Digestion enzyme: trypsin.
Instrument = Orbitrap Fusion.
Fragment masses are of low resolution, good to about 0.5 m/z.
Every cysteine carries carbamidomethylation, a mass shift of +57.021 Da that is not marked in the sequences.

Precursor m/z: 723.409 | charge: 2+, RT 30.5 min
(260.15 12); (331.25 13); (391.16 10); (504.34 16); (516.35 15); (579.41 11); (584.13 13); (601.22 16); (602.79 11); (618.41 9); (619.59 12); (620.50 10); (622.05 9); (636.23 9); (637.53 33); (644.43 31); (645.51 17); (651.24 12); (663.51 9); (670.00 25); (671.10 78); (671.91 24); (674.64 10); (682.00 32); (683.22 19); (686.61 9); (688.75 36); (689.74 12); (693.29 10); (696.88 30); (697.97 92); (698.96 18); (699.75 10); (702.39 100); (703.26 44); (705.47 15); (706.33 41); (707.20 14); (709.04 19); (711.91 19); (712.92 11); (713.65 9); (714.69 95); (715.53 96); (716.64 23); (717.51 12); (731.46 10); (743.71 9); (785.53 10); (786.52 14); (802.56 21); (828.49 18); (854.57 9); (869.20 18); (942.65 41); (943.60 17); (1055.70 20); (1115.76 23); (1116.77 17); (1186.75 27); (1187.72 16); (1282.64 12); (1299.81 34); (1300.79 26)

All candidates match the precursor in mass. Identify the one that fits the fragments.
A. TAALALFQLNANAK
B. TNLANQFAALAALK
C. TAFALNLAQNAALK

The answer is C, TAFALNLAQNAALK.

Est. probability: 99%
Annotated peaks:
| m/z | ion |
|---|---|
| 260.15 | y2+ |
| 331.25 | y3+ |
| 391.16 | b4+ |
| 504.34 | b5+ |
| 516.35 | y5+ |
| 618.41 | b6+ |
| 637.53 | y12++ |
| 644.43 | y6+ |
| 645.51 | y6+ isotope |
| 714.69 | p-H2O++ |
| 715.53 | y7+ |
| 716.64 | y7+ isotope |
| 731.46 | b7+ |
| 785.53 | b8-NH3+ |
| 802.56 | b8+ |
| 828.49 | y8+ |
| 942.65 | y9+ |
| 943.60 | y9+ isotope |
| 1055.70 | y10+ |
| 1115.76 | b11+ |
| 1116.77 | b11+ isotope |
| 1186.75 | b12+ |
| 1187.72 | b12+ isotope |
| 1299.81 | b13+ |
| 1300.79 | b13+ isotope |